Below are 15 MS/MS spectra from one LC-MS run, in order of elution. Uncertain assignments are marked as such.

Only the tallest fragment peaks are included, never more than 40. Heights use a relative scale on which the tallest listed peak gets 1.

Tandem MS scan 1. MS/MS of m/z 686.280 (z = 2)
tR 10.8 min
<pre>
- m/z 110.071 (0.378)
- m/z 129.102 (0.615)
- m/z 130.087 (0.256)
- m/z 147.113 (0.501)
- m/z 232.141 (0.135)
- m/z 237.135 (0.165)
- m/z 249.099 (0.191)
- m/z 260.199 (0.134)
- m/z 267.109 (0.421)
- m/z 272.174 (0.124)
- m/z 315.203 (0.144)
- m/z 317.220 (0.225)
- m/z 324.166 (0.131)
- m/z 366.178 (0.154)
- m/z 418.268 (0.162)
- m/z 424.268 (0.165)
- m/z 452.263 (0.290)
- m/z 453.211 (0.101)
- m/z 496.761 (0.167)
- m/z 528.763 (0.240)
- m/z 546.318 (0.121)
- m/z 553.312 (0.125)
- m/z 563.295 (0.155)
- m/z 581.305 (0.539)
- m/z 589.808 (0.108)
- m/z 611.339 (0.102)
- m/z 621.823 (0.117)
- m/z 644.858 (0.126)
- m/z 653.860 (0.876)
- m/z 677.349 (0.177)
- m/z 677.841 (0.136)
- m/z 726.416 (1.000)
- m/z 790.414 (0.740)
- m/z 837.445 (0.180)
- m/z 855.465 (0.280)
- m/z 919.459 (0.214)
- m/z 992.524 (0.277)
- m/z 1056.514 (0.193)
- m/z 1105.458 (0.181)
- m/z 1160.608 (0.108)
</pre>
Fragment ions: 110.071 immonium H, 232.141 y_2, 249.099 b_2-H2O, 267.109 b_2, 1105.458 y_10
Assignment: EHNSSSGYYDGR
Certainty: 30%
Alternative assignments: none in contention
Precursor neutral mass: 1370.545 Da
Apparently also in the isolation window: KSVHEPM[Oxidation]QTGLK (2+), giving 147.113 y_1, 260.199 y_2, 315.203 b_3, 317.220 y_3, 418.268 y_4, 452.263 b_4, 581.305 b_5, 790.414 y_7, 919.459 y_8, 1056.514 y_9

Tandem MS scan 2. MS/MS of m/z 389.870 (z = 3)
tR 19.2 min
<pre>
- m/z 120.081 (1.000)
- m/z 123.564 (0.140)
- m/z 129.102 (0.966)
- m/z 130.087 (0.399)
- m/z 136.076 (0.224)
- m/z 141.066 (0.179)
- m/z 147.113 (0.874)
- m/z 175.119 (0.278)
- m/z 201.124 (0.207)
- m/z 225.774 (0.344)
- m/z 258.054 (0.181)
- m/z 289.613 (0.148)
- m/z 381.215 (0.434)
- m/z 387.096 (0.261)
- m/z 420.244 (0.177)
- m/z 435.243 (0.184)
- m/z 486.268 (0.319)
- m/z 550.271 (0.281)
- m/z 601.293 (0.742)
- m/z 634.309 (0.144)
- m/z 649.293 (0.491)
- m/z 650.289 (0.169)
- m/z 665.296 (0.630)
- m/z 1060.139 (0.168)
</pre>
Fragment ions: nothing assigned
Assignment: no peptide assigned
Precursor neutral mass: 1166.588 Da

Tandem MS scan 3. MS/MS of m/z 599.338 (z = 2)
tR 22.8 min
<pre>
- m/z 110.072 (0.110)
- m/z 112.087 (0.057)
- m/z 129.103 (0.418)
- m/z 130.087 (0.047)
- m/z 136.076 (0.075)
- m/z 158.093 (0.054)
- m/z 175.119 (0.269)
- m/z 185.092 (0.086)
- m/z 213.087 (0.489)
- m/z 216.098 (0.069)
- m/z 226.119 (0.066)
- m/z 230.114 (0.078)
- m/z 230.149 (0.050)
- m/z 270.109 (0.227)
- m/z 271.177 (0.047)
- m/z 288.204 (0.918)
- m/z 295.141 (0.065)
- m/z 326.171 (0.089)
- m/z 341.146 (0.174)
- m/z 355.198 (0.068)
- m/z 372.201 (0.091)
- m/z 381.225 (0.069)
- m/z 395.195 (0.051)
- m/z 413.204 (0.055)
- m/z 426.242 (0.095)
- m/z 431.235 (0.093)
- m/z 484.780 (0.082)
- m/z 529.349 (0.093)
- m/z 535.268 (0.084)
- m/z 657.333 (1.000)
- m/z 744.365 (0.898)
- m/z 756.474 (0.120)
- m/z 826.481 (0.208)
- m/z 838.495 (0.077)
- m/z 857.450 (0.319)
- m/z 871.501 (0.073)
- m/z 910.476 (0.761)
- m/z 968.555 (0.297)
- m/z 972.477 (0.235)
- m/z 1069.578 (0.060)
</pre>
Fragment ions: nothing assigned
Assignment: none found
Precursor neutral mass: 1196.661 Da

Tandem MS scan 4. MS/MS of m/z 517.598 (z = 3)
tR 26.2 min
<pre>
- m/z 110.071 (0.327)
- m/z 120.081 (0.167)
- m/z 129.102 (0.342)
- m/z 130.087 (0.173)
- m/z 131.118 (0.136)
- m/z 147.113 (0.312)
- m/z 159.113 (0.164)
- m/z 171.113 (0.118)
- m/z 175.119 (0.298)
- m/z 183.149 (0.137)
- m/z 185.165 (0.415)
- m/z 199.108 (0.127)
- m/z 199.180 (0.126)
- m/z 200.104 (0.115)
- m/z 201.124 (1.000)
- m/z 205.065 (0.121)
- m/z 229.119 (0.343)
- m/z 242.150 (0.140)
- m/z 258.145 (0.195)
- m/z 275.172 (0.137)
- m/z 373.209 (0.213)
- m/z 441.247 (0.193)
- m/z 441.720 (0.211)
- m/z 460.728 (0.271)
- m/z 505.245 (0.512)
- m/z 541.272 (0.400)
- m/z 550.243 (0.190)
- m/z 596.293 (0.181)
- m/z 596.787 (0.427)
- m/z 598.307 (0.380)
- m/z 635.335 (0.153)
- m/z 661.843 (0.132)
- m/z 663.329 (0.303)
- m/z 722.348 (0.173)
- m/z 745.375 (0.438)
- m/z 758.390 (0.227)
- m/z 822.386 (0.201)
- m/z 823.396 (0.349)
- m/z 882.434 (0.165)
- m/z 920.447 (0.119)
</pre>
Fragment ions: nothing assigned
Assignment: unassigned
Precursor neutral mass: 1549.772 Da

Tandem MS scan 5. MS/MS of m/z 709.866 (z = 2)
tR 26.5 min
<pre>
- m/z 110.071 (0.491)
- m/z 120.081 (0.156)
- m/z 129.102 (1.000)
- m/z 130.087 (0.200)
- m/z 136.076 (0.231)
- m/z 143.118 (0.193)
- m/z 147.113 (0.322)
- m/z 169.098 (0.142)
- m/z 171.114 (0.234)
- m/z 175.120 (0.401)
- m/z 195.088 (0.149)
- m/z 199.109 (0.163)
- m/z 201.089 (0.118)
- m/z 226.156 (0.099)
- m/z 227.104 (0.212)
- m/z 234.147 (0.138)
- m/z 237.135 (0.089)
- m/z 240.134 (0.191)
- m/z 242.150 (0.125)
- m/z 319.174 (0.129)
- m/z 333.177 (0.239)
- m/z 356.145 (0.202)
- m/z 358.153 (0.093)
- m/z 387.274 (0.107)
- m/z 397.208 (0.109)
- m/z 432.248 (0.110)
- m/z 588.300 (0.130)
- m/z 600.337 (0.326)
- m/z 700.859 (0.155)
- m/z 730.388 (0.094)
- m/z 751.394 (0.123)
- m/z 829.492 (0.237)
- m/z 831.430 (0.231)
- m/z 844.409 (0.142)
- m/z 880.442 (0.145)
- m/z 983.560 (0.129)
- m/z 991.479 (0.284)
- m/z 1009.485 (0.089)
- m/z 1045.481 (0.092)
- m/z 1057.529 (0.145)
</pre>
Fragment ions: 120.081 immonium F, 129.102 y_1-H2O, 130.087 y_1-NH3, 147.113 y_1, 234.147 y_2, 588.300 y_5, 700.859 prec-H2O 2+, 730.388 b_6, 831.430 b_7, 1057.529 b_9
Assignment: ERLPSFTPEQSK
Certainty: 90%
Alternative assignments: none in contention
Precursor neutral mass: 1417.717 Da

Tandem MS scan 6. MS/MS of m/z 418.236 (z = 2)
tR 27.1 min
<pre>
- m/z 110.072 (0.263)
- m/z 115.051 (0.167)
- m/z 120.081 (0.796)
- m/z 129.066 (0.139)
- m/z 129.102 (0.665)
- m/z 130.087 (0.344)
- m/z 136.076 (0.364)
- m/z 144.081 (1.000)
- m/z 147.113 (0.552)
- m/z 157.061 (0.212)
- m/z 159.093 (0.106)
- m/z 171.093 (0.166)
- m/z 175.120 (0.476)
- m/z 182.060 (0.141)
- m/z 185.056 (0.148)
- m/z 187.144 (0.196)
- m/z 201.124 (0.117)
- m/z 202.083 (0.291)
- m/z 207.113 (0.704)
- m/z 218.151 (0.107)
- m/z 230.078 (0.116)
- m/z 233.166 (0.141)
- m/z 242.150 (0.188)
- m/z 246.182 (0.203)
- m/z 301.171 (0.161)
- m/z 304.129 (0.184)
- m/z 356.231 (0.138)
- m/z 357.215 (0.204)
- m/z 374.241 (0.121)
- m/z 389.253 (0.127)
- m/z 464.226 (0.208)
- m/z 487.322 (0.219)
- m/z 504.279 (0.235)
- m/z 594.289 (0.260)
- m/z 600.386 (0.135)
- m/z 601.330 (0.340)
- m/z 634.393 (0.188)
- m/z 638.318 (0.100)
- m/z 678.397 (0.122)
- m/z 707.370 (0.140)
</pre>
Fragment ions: 120.081 immonium F, 129.102 y_1-H2O, 130.087 y_1-NH3, 147.113 y_1, 185.056 b_2-NH3, 202.083 b_2, 246.182 y_2, 356.231 y_3-H2O, 357.215 y_3-NH3, 374.241 y_3, 487.322 y_4, 634.393 y_5
Assignment: SNFLQVK
Certainty: 90%
Alternative assignments: none in contention
Precursor neutral mass: 834.457 Da

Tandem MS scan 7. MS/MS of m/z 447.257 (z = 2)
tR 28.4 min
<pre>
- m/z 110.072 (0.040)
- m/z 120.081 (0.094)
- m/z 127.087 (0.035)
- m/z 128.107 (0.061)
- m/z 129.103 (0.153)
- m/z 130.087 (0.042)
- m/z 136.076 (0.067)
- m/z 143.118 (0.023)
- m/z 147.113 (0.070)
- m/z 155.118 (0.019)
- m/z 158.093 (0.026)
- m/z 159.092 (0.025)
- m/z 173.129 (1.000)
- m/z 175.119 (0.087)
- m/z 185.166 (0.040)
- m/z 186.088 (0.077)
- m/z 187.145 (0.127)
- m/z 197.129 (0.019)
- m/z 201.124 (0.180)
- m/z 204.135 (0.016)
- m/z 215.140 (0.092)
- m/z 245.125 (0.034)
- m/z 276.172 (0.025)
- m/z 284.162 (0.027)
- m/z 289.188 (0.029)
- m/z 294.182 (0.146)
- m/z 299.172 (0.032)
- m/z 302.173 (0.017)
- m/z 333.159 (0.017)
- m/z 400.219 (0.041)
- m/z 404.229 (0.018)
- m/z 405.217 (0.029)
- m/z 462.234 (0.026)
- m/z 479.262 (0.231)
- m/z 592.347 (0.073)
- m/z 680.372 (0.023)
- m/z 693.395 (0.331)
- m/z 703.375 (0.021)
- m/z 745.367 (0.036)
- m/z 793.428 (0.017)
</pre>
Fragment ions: 120.081 immonium F, 129.103 y_1-H2O, 130.087 y_1-NH3, 147.113 y_1, 158.093 internal GQ-CO, 173.129 a_2, 186.088 internal GQ, 187.145 internal TI-CO, 197.129 internal TI-H2O, 201.124 b_2, 215.140 internal TI, 276.172 y_2-H2O, 284.162 b_3-H2O, 294.182 y_2, 299.172 internal IGQ, 302.173 b_3, 333.159 internal GQF, 400.219 internal TIGQ, 404.229 y_3-H2O, 405.217 y_3-NH3, 462.234 y_4-NH3, 479.262 y_4, 592.347 y_5, 693.395 y_6
Assignment: TVTIGQFK
Certainty: 90%
Alternative assignments: none in contention
Precursor neutral mass: 892.499 Da

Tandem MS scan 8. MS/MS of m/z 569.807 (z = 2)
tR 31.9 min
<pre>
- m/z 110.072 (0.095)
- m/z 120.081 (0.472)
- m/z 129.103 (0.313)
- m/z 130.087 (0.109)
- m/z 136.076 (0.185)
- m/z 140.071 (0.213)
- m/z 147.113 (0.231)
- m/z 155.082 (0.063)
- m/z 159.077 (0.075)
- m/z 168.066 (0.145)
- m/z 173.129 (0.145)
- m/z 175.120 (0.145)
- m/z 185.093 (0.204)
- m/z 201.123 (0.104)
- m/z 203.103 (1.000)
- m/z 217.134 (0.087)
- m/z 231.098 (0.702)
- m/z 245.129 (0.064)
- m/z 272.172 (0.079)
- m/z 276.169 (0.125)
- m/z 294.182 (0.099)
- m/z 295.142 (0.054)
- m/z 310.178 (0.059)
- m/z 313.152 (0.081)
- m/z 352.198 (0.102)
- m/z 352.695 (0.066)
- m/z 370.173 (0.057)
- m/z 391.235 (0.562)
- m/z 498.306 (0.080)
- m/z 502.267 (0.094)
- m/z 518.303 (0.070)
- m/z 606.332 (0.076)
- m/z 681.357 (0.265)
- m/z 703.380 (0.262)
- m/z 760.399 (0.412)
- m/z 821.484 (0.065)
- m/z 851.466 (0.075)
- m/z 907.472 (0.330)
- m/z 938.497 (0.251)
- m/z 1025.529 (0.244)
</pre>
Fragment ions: nothing assigned
Assignment: no confident match
Precursor neutral mass: 1137.599 Da

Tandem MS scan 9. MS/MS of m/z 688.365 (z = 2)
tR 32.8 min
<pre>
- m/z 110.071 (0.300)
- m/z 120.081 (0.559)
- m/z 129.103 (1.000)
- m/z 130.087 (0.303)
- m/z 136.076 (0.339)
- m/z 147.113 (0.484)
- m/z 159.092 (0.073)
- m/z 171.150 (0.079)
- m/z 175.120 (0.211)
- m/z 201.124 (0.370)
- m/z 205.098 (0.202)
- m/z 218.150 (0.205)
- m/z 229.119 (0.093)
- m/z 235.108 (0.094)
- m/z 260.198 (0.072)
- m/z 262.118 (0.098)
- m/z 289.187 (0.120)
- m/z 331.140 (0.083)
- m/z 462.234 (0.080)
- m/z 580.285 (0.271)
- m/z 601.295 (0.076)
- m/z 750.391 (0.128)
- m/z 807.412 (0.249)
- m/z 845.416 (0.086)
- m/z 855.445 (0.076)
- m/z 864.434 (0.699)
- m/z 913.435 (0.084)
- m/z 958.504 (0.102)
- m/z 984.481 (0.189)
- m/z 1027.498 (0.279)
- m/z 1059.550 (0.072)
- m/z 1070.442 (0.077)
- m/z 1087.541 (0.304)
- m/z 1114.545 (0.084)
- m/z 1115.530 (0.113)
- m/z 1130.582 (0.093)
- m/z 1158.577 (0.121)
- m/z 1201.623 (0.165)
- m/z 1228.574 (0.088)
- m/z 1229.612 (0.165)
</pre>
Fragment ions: 120.081 immonium F, 129.103 y_1-H2O, 130.087 y_1-NH3, 147.113 y_1, 201.124 a_2, 218.150 y_2, 229.119 b_2, 289.187 y_3, 601.295 b_5, 845.416 b_7, 958.504 b_8, 1059.550 a_9, 1087.541 b_9, 1130.582 y_10-NH3, 1158.577 b_10, 1201.623 a_11, 1229.612 b_11
Assignment: DIESRPFLEAAK
Certainty: 98%
Alternative assignments: none in contention
Precursor neutral mass: 1374.715 Da
Apparently also in the isolation window: FGGSYGGGLGGAYGR (2+), giving 175.120 y_1, 205.098 b_2, 262.118 b_3, 580.285 y_6, 750.391 y_8, 807.412 y_9, 864.434 y_10, 1027.498 y_11, 1228.574 y_14

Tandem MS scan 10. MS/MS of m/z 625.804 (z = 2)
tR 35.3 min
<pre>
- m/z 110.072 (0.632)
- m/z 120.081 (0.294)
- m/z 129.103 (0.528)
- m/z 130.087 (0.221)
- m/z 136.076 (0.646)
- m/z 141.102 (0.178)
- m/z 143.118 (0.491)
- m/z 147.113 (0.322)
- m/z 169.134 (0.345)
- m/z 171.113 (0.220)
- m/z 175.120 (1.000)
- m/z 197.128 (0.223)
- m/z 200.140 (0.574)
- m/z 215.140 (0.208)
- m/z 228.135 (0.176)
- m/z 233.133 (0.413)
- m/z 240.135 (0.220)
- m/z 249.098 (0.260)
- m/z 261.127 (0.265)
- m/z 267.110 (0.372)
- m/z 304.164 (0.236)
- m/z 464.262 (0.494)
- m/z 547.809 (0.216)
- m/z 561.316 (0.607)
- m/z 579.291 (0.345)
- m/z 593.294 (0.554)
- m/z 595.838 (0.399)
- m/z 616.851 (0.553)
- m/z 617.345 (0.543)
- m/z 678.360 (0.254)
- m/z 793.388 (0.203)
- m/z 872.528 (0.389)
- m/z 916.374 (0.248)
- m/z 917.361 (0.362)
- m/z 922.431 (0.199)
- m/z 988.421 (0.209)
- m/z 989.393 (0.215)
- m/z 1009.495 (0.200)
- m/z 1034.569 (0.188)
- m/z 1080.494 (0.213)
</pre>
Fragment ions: nothing assigned
Assignment: unknown
Precursor neutral mass: 1249.593 Da

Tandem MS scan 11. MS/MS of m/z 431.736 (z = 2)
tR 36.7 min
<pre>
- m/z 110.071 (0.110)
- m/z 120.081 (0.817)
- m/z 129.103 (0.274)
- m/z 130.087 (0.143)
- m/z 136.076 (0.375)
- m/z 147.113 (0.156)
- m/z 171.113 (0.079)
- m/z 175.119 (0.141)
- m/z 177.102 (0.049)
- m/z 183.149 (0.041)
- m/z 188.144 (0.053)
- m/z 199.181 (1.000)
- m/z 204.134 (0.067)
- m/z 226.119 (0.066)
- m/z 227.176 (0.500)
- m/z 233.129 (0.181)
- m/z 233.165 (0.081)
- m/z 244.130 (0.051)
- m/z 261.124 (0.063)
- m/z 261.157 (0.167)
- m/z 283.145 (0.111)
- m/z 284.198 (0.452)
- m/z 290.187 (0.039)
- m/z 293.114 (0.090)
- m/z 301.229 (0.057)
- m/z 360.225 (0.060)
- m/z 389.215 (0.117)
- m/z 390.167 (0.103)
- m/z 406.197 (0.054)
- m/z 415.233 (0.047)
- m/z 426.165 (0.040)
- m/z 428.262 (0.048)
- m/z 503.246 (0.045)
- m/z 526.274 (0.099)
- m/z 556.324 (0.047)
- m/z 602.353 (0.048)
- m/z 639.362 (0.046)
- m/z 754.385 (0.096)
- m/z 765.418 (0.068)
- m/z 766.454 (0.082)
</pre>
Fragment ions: 129.103 y_1-H2O, 130.087 y_1-NH3, 147.113 y_1, 204.134 y_2, 233.129 a_2, 244.130 y_3-NH3, 261.124 b_2, 261.157 y_3, 360.225 y_4, 390.167 b_3, 503.246 b_4, 602.353 y_6
Assignment: M[Oxidation]LELVGGK
Certainty: 90%
Alternative assignments: none in contention
Precursor neutral mass: 861.457 Da
Apparently also in the isolation window: LLFYDLHGGGAK (3+), giving 227.176 b_2, 389.215 y_5, 526.274 y_6, 639.362 y_7, 754.385 y_8, 765.418 b_6

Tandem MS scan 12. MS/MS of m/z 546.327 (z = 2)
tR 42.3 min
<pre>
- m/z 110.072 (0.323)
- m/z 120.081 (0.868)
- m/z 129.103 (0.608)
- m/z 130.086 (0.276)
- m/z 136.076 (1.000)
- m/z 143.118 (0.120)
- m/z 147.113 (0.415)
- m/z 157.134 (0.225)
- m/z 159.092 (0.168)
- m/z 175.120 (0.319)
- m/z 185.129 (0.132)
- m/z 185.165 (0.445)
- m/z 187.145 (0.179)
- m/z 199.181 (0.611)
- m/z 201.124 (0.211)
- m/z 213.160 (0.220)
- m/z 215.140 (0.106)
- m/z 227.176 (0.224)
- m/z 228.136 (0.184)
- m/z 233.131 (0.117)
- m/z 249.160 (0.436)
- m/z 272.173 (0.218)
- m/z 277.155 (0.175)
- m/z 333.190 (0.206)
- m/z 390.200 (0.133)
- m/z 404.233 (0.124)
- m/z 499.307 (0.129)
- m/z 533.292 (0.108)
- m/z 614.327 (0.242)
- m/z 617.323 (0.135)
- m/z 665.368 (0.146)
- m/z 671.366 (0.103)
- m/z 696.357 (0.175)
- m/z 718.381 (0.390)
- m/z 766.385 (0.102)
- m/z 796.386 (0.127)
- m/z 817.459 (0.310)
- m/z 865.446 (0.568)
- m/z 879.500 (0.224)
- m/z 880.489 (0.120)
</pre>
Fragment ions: 120.081 immonium F, 129.103 y_1-H2O, 130.086 y_1-NH3, 147.113 y_1, 185.165 a_2, 213.160 b_2, 333.190 y_6 2+, 665.368 y_6, 879.500 y_8
Assignment: VLTLTGNFVK
Certainty: 35%
Alternative assignments: none in contention
Precursor neutral mass: 1090.639 Da

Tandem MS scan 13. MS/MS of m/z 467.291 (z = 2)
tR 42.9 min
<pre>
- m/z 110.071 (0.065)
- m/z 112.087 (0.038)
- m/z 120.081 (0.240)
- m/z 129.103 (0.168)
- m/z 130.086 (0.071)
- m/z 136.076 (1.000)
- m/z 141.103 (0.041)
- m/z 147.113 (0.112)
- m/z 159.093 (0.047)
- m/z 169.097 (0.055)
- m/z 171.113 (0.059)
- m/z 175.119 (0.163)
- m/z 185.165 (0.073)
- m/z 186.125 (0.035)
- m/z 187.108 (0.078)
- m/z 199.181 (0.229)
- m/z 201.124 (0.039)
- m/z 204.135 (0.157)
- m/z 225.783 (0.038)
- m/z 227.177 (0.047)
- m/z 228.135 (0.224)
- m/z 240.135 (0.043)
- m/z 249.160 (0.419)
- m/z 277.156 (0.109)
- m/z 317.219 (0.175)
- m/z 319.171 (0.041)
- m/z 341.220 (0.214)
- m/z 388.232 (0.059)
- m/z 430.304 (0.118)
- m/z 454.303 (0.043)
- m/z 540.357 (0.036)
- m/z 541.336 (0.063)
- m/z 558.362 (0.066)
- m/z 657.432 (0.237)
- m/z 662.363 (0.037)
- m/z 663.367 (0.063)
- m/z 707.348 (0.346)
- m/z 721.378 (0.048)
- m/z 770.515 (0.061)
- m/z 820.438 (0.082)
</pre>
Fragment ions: 129.103 y_1-H2O, 130.086 y_1-NH3, 136.076 immonium Y, 147.113 y_1, 171.113 internal LG, 186.125 y_2-H2O, 187.108 y_2-NH3, 199.181 internal IL-CO, 204.135 y_2, 227.177 internal IL, 228.135 internal VQ, 249.160 a_2, 277.156 b_2, 317.219 y_3, 341.220 internal LVQ, 430.304 y_4, 454.303 internal LVQI, 541.336 y_5-NH3, 558.362 y_5, 657.432 y_6, 770.515 y_7
Assignment: YLVQILGK
Certainty: 99%
Alternative assignments: none in contention
Precursor neutral mass: 932.567 Da

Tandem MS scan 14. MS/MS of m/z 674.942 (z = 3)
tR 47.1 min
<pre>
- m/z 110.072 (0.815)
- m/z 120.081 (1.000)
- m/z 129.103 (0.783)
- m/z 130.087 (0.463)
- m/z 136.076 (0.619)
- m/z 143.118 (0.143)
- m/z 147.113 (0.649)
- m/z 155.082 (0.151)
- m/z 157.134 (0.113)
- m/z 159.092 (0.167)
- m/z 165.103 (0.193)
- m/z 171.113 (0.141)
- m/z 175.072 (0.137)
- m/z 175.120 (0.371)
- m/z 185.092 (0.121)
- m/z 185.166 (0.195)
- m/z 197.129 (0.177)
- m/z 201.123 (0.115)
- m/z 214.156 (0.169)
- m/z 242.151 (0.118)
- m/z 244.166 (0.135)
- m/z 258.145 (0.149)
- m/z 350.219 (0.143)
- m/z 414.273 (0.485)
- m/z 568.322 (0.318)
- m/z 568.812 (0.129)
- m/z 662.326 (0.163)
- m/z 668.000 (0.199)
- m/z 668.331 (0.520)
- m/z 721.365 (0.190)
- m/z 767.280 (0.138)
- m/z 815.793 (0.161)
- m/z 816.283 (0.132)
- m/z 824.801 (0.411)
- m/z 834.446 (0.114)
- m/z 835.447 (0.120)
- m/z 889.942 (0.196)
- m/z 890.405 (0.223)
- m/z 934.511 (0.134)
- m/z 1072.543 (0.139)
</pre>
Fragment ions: nothing assigned
Assignment: no peptide assigned
Precursor neutral mass: 2021.804 Da

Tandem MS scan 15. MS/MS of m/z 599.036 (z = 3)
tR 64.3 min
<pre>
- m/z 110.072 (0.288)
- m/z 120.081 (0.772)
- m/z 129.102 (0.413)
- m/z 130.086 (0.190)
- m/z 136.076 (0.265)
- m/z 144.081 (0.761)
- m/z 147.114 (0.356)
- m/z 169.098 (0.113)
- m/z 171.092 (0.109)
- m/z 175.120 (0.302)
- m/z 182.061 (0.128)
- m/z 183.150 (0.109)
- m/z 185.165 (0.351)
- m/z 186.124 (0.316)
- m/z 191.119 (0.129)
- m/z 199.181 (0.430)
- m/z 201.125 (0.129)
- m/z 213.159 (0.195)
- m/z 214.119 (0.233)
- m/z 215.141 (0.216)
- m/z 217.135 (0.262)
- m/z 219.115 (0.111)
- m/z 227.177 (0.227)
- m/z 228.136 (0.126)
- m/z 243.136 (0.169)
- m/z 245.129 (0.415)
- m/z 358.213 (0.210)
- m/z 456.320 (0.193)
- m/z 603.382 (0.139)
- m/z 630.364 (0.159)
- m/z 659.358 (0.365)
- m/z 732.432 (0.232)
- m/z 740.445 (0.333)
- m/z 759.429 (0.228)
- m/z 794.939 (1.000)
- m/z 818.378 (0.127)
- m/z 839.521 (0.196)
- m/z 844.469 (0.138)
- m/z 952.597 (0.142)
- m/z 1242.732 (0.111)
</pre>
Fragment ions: 129.102 y_1-H2O, 130.086 y_1-NH3, 147.114 y_1, 199.181 a_2, 227.177 b_2, 456.320 y_4, 1242.732 y_11
Assignment: LLNVISELESLKPIVK
Certainty: 85%
Alternative assignments: none in contention
Precursor neutral mass: 1794.086 Da

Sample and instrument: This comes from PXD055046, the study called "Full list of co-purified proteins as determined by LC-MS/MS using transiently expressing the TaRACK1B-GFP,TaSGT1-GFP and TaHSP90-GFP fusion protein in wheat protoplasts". The biological material was derived from Triticum aestivum. Protoplasts harvested 16 h after transfection, lysed, immunoprecipitated on beads, glycine elution; SDS lysis, overnight trypsin digestion, C18 desalting; nanoLC (Easy nLC) Q Exactive LC-MS/MS, data-dependent acquisition. Conditions of this sample: material: protoplasts; genotype: transient expression of TaSGT1-GFP; treatment: bait TaSGT1-GFP; time: 16 h after transfection; extract: immunoprecipitation eluate. The proteins were cleaved with trypsin. Tandem mass spectra were obtained by HCD.